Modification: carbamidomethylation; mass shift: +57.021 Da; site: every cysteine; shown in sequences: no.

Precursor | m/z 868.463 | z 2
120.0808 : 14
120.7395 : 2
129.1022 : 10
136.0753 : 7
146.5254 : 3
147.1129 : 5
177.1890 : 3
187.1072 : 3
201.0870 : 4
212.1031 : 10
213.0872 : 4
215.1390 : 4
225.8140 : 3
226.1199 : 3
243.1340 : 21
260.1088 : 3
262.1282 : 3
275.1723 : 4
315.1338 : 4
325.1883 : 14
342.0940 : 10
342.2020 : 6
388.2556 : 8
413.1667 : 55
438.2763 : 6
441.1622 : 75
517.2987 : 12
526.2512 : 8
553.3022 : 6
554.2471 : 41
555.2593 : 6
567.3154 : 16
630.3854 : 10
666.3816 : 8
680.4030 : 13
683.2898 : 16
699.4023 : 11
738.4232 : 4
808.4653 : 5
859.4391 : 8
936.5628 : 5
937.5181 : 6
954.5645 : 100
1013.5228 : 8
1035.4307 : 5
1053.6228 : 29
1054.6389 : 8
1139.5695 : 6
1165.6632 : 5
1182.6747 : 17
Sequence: [Gln->pyro-Glu]-QDDVLEVPNLIEIQK
Match confidence: confident, 99%
Close rivals: -
Chemical formula: C77H126N18O27 | Calculated mass: 1734.9040 Da | Share of listed intensity explained: 76% | Bond coverage: 10 of 14 | Source protein: DNA-directed RNA polymerase subunit beta (rpoB, B0MHE5) | Position in protein: 56-70 | Taxon: Anaerostipes caccae
Peak identities: 147.1129 = y1, 275.1723 = y2, 388.2556 = y3, 517.2987 = y4, 630.3854 = y5, 954.5645 = y8, 1053.6228 = y9, 1182.6747 = y10, 342.0940 = b3, 441.1622 = b4, 554.2471 = b5, 683.2898 = b6, 129.1022 = y1-18, 413.1667 = a4, 526.2512 = a5, 212.1031 = internal PN, 215.1390 = internal LE-28, 243.1340 = internal LE, 325.1883 = internal PNL, 342.2020 = internal VLE, 567.3154 = internal PNLIE, 680.4030 = internal PNLIEI

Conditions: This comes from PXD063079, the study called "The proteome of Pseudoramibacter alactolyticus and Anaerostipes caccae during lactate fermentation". The study's record names Anaerostipes caccae and Pseudoramibacter alactolyticus. Sample details: material: cells; time: mid-exponential phase. Protein cleavage by trypsin. MS/MS on Q Exactive, fragmentation by HCD.